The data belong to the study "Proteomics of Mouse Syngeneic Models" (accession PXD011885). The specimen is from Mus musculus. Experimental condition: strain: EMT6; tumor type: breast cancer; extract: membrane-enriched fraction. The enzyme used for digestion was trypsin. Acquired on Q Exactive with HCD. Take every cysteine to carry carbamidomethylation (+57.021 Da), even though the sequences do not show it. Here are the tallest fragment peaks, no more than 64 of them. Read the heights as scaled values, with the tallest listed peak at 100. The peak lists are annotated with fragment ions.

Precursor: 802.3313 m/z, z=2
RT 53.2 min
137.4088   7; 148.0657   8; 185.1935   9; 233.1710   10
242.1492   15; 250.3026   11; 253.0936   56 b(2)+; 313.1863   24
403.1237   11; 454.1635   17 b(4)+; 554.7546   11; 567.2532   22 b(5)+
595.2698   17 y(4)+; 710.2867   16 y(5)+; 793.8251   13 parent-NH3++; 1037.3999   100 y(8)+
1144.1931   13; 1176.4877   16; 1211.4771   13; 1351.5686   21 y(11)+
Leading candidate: DHSNLPDDDYCPR (probable, 90%)
Molecular formula: C65H94N20O26S; Theoretical neutral mass: 1602.6369 Da; Precursor mass error: +7.0 ppm; Bonds covered: 5 of 12; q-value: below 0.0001; From protein: Tyrosine-protein kinase BAZ1B (Baz1b, Q9Z277); Residues: 944-956; Residues the ladder does not order: D1-H2, S3-N4, P6-D8, Y10-R13